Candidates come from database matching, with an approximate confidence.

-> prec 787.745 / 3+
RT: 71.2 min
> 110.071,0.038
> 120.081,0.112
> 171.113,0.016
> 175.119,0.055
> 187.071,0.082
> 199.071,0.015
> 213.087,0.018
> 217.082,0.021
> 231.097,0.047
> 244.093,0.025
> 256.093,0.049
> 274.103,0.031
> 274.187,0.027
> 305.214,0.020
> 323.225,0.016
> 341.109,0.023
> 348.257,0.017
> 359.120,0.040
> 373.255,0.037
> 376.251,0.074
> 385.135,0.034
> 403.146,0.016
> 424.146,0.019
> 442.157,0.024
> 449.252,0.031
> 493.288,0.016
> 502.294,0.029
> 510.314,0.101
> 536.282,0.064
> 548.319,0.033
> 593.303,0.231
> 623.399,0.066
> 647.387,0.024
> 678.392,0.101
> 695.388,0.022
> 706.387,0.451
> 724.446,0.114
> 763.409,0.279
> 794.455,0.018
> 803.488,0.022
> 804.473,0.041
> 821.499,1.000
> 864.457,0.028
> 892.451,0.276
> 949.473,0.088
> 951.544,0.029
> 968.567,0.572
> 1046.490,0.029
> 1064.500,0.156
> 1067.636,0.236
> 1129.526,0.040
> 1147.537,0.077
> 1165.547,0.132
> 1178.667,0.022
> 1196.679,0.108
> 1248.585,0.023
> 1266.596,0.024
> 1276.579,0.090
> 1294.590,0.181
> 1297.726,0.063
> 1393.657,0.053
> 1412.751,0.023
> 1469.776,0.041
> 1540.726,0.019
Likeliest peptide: [TMTpro]-AC[Carbamidomethyl]GLGEGDTEVFPTLHVVR
P(correct): 99%
Not ruled out: -
Monoisotopic mass: 2360.2119 Da
Explained intensity: 96%
Protein: Non-lysosomal glucosylceramidase (Gba2, Q5M868)
Position in protein: 753-771
Taxon: Rattus norvegicus
Neutral mass: 2360.213 Da
Residues the ladder does not order: none
Assignments:
immonium H: 110.071
immonium F: 120.081
int(GL): 171.113
y1: 175.119
int(GE): 187.071
int(DT-H2O): 199.071
int(TE-H2O): 213.087
int(DT): 217.082
int(TE): 231.097
int(GEG): 244.093
int(GDT-H2O): 256.093
int(GDT): 274.103
y2: 274.187
cleaved tag: 305.214
a1: 348.257
int(GEGD): 359.120
y3: 373.255
b1: 376.251
int(EGDT): 403.146
int(PTLH): 449.252
y4-NH3: 493.288
y4: 510.314
b2: 536.282
int(PTLHV): 548.319
b3: 593.303
y5: 623.399
int(PTLHVV): 647.387
a4: 678.392
b4: 706.387
y6: 724.446
b5: 763.409
y7-H2O: 803.488
y7-NH3: 804.473
y7: 821.499
a6: 864.457
b6: 892.451
b7: 949.473
y8-NH3: 951.544
y8: 968.567
b8-H2O: 1046.490
b8: 1064.500
y9: 1067.636
b9-H2O: 1147.537
b9: 1165.547
y10-H2O: 1178.667
y10: 1196.679
a10: 1266.596
b10-H2O: 1276.579
b10: 1294.590
y11: 1297.726
b11: 1393.657
y12: 1412.751
y13: 1469.776
b12: 1540.726

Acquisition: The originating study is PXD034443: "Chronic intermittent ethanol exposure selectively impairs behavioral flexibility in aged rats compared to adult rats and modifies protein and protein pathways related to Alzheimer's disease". organism=Rattus norvegicus. Experimental condition: material: hippocampus; time: aged (70 weeks old at start); tmt mix: ethanol gavage and water gavage rats; fraction: 22. Proteolysis: trypsin. These spectra were measured on Q Exactive HF.